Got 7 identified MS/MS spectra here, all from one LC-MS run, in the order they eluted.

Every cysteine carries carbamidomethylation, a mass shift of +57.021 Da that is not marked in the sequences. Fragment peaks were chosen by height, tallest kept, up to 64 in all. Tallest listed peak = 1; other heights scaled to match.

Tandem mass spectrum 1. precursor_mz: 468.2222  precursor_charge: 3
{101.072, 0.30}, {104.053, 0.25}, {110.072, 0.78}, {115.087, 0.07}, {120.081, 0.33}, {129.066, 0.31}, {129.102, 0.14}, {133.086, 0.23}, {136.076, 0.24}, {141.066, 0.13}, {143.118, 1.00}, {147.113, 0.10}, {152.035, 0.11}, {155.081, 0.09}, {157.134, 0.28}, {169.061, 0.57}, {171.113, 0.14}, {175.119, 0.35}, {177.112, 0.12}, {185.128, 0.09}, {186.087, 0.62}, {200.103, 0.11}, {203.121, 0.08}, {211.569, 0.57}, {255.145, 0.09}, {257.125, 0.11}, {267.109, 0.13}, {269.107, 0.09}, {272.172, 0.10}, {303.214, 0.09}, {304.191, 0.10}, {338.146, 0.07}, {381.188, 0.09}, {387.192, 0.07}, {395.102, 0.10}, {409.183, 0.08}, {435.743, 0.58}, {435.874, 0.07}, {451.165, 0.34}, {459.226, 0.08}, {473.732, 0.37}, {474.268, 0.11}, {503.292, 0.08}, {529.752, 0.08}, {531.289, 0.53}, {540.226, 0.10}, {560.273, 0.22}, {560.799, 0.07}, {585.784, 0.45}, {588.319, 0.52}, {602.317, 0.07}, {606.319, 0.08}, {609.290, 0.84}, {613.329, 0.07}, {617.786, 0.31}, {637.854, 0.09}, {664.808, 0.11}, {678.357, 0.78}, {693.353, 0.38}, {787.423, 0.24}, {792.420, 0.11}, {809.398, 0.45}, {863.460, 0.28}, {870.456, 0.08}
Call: GQAAEHMFGTTPR
Conf.: confident, 99%
Competing matches: none found
Annotated peaks: {"Q immonium": 101.07, "M immonium": 104.05, "H immonium": 110.07, "F immonium": 120.08, "b2-NH3": 169.06, "y1": 175.12, "b2": 186.09, "internal QA": 200.10, "y2-NH3": 255.15, "b3": 257.13, "internal EH": 267.11, "internal HM": 269.11, "y2": 272.17, "internal AEH": 338.15, "internal AAEH": 409.18, "y8²⁺": 473.73, "y4": 474.27, "y5": 531.29, "y11²⁺": 609.29, "y12-NH3²⁺": 664.81, "y6": 678.36, "y7": 809.40}

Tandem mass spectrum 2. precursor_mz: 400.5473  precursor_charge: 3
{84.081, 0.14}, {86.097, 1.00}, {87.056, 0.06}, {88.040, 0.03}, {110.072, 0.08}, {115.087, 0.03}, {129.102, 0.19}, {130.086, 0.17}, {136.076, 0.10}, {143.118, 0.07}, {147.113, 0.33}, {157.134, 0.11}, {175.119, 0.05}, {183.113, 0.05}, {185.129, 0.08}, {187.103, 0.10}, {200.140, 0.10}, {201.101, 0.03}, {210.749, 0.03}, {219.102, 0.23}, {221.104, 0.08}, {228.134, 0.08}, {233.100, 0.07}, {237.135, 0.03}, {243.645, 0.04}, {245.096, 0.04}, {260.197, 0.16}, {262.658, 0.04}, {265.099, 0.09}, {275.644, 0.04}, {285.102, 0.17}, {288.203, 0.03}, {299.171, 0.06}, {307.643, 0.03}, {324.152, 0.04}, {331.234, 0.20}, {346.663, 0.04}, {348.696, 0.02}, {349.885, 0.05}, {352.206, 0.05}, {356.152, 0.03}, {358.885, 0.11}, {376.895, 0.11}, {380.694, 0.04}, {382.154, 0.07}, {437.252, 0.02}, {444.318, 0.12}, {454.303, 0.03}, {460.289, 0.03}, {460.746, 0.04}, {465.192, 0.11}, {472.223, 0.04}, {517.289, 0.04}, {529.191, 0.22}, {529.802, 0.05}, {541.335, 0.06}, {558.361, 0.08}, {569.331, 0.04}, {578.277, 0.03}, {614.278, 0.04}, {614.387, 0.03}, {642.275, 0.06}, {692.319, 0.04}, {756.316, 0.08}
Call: M[Oxidation]HPM[Oxidation]LNIAIK
Conf.: confident, 99%
Competing matches: none found
Annotated peaks: {"K-NH3 immonium": 84.08, "L/I immonium": 86.10, "N immonium": 87.06, "H immonium": 110.07, "y1-H2O": 129.10, "y1-NH3": 130.09, "y1": 147.11, "internal IA-CO": 157.13, "internal IA": 185.13, "internal LN-CO": 200.14, "b2-CH4SO": 221.10, "internal LN": 228.13, "internal PM[Oxidation]": 245.10, "y2": 260.20, "b4²⁺": 265.10, "b2": 285.10, "internal NIA": 299.17, "y3": 331.23, "b3": 382.15, "y4": 444.32, "b4-CH4SO": 465.19, "internal PM[Oxidation]LN": 472.22, "b4": 529.19, "y5-NH3": 541.34, "y5": 558.36, "b5-CH4SO": 578.28, "a5": 614.28, "b5": 642.28, "b6-CH4SO": 692.32, "b6": 756.32}

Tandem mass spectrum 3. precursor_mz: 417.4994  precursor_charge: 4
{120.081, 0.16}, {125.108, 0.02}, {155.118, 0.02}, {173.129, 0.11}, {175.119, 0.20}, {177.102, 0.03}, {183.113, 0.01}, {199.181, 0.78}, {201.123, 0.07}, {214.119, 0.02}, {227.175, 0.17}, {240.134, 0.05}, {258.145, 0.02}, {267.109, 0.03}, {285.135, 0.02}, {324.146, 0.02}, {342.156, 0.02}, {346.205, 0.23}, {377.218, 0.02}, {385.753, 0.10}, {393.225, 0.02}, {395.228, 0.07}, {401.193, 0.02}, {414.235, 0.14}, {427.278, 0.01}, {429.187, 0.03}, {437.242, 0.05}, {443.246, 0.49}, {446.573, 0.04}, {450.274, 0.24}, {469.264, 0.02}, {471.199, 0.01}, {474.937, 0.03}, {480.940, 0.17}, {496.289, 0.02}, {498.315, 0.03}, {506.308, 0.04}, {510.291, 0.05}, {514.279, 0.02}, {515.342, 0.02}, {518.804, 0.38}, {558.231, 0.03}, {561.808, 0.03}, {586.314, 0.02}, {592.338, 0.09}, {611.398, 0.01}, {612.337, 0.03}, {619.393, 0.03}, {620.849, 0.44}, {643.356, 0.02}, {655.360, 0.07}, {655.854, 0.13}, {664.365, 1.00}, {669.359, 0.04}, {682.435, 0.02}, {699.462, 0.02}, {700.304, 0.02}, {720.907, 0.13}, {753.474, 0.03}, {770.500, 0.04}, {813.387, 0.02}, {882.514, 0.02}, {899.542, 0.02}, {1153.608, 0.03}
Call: LILSGFHEAALALRR
Conf.: confident, 99%
Competing matches: none found
Annotated peaks: {"F immonium": 120.08, "internal LS-CO": 173.13, "y1": 175.12, "internal LS-H2O": 183.11, "a2": 199.18, "internal LS": 201.12, "b2": 227.18, "internal LSG-H2O": 240.13, "internal LSG": 258.15, "internal HE": 267.11, "internal FH": 285.14, "internal GFH": 342.16, "y9³⁺": 346.21, "y7²⁺": 385.75, "y10³⁺": 395.23, "y11³⁺": 414.24, "y3-NH3": 427.28, "internal SGFH": 429.19, "y12³⁺": 443.25, "y8²⁺": 450.27, "internal GFHE": 471.20, "y13³⁺": 480.94, "y4-NH3": 498.32, "y9-NH3²⁺": 510.29, "y4": 515.34, "y9²⁺": 518.80, "y10²⁺": 592.34, "y5-NH3": 611.40, "b12²⁺": 612.34, "y11²⁺": 620.85, "y12-H2O²⁺": 655.36, "y12-NH3²⁺": 655.85, "y12²⁺": 664.37, "y6-NH3": 682.44, "y6": 699.46, "y13²⁺": 720.91, "y7-NH3": 753.47, "y7": 770.50, "y8-NH3": 882.51, "y8": 899.54}

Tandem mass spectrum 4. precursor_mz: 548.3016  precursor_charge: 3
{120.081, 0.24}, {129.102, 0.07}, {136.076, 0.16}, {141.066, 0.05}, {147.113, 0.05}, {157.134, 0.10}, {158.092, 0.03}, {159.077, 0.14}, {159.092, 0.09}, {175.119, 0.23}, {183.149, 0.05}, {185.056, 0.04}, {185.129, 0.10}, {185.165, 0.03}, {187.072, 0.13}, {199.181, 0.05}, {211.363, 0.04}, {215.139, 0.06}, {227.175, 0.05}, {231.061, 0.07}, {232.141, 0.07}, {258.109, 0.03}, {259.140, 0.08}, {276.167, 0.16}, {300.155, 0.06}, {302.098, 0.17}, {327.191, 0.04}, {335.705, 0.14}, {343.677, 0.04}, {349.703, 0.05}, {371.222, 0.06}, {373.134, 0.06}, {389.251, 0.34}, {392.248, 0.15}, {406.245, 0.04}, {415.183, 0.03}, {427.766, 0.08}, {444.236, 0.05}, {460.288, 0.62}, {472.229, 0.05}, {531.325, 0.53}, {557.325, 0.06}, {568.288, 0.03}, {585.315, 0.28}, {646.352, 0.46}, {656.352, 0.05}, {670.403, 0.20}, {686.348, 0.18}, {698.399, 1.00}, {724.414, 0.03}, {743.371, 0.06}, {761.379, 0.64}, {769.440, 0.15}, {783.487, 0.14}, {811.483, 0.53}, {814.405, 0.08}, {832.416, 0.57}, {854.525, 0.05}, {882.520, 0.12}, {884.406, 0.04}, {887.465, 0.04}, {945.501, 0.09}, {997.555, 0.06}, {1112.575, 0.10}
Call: WRELLLADDAALTR
Conf.: confident, 99%
Competing matches: none found
Annotated peaks: {"internal LA-CO": 157.13, "y1-NH3": 158.09, "internal AD-CO": 159.08, "W immonium": 159.09, "y1": 175.12, "internal LA": 185.13, "internal AD": 187.07, "internal LL-CO": 199.18, "internal LT": 215.14, "internal LL": 227.18, "internal DD": 231.06, "internal DAA": 258.11, "y2-NH3": 259.14, "y2": 276.17, "internal LAD": 300.16, "internal ADD": 302.10, "b5²⁺": 349.70, "internal ADDA": 373.13, "y3": 389.25, "b6²⁺": 406.25, "internal LADD": 415.18, "a3": 444.24, "y4": 460.29, "b3": 472.23, "y5": 531.33, "b4-NH3": 568.29, "b4": 585.32, "y6": 646.35, "a5": 670.40, "b5": 698.40, "y7-H2O": 743.37, "y7": 761.38, "a6": 783.49, "b6": 811.48, "y8-H2O": 814.41, "y8": 832.42, "a7": 854.53, "b7": 882.52, "y9": 945.50, "b8": 997.56, "b9": 1112.58}

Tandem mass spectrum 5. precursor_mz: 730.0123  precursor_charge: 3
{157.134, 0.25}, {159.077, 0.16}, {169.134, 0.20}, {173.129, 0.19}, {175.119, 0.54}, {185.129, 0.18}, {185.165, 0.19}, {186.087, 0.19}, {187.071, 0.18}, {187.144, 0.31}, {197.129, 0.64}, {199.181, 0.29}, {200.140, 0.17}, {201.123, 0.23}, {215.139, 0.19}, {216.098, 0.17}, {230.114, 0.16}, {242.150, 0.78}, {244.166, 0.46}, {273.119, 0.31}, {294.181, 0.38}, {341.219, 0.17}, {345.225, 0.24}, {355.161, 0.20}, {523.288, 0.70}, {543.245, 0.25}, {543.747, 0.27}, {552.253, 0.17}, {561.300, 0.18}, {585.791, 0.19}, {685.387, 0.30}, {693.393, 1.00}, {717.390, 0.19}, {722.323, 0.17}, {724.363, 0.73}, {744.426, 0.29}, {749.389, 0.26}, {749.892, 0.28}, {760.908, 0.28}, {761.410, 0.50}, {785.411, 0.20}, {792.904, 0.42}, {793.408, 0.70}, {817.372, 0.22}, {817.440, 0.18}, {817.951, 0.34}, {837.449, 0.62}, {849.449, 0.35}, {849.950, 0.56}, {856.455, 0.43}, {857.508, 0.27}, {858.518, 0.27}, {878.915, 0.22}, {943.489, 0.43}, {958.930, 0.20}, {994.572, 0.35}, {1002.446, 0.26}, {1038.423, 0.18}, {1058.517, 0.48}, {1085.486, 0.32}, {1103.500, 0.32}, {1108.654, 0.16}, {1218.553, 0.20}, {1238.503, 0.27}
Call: LQVDTLDANCDSYGITQFK
Conf.: confident, 99%
Competing matches: none found
Annotated peaks: {"b2": 242.15, "y2": 294.18, "b3": 341.22, "y4": 523.29, "y6": 693.39, "b7": 785.41, "y8": 943.49, "y9": 1058.52, "y10": 1218.55}

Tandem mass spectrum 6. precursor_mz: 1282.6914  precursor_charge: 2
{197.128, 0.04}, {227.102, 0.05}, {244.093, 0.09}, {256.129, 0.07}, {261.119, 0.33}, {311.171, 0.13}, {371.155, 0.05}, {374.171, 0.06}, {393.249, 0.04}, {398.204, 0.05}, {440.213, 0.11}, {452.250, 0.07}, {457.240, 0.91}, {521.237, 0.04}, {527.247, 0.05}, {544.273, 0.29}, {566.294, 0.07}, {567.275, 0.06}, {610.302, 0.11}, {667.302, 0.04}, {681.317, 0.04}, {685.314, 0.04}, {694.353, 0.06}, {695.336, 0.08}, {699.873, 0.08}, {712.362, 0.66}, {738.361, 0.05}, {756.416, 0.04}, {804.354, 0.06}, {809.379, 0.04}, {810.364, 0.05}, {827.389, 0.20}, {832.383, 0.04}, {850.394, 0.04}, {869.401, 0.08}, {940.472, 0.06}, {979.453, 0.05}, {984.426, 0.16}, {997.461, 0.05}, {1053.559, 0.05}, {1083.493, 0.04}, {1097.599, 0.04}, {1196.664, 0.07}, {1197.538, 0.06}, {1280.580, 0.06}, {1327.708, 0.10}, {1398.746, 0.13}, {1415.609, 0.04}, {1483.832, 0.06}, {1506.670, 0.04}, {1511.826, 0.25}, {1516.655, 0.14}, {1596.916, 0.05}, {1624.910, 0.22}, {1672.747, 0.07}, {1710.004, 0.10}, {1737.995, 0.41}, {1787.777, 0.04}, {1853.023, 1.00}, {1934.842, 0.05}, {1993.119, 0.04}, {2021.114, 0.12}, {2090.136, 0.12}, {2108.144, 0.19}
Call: GILTEAQIRDVMALLLDPASPVNQ
Conf.: probable, 90%
Competing matches: none found
Annotated peaks: {"internal PV": 197.13, "y2-NH3": 244.09, "internal PAS": 256.13, "y2": 261.12, "internal PVN": 311.17, "internal DPAS": 371.16, "internal SPVN": 398.20, "y4-NH3": 440.21, "internal PASPV": 452.25, "y4": 457.24, "y5-NH3": 527.25, "y5": 544.27, "internal PASPVN": 566.29, "y7-H2O": 694.35, "y7-NH3": 695.34, "b13²⁺": 699.87, "y7": 712.36, "b14²⁺": 756.42, "y8-H2O": 809.38, "y8-NH3": 810.36, "y8": 827.39, "y9": 940.47, "y10": 1053.56, "b10": 1097.60, "b11": 1196.66, "b12": 1327.71, "b13": 1398.75, "a14": 1483.83, "b14": 1511.83, "a15": 1596.92, "b15": 1624.91, "a16": 1710.00, "b16": 1738.00, "b17": 1853.02, "a19": 1993.12, "b19": 2021.11, "b20-H2O": 2090.14, "b20": 2108.14}

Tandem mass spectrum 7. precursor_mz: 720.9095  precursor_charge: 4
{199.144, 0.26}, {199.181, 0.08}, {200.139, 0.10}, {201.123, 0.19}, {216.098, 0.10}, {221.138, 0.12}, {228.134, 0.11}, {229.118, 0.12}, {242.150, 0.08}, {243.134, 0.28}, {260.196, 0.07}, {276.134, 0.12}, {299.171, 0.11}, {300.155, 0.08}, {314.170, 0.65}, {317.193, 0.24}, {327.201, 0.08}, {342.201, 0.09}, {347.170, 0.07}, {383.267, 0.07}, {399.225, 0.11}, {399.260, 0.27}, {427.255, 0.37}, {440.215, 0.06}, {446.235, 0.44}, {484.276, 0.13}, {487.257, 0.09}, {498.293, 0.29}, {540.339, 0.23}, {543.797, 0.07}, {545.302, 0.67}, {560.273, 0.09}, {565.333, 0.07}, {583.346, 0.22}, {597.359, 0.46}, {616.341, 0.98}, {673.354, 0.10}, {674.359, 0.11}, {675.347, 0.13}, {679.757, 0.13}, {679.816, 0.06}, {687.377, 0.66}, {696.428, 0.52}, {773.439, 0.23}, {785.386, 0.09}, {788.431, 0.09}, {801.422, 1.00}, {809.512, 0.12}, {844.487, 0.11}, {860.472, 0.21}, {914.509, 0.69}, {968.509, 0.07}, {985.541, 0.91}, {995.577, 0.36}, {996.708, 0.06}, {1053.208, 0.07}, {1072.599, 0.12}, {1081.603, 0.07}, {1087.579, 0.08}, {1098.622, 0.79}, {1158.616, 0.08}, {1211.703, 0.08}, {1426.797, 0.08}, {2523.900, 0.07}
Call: VVDIIGVIEGIAFQTNILALNAAVEAAR
Conf.: confident, 99%
Competing matches: none found
Annotated peaks: {"b2": 199.14, "internal NI-CO": 200.14, "internal DI-CO": 201.12, "internal TN": 216.10, "internal NI": 228.13, "internal DI": 229.12, "internal GIA": 242.15, "internal IE": 243.13, "internal FQ": 276.13, "internal ALN": 299.17, "internal IEG": 300.16, "b3": 314.17, "y3": 317.19, "internal DII": 342.20, "internal AFQ": 347.17, "internal IIGV": 383.27, "internal DIIG": 399.23, "a4": 399.26, "b4": 427.26, "y4": 446.24, "b5": 540.34, "y5": 545.30, "b6": 597.36, "y6": 616.34, "y7": 687.38, "b7": 696.43, "y8": 801.42, "b8": 809.51, "y9": 914.51, "y10-NH3": 968.51, "y10": 985.54, "b10": 995.58, "y11-NH3": 1081.60, "y11": 1098.62, "y12": 1211.70, "y14": 1426.80}

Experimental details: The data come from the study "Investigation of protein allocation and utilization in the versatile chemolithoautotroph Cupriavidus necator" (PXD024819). Sample from Cupriavidus necator H16. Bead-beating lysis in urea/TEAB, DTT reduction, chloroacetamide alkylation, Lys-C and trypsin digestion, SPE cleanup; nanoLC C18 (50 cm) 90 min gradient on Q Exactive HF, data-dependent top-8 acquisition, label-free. Conditions of this sample: strain: H16 (DSM 428); genome: GCA_000009285.2; material: whole cells; setting: chemostat steady state; medium: minimal medium, ammonium limitation (fructose carbon source); dilution rate: 0.20 per hour. Digestion protease: trypsin. Instrument: Q Exactive HF (fragmentation by HCD).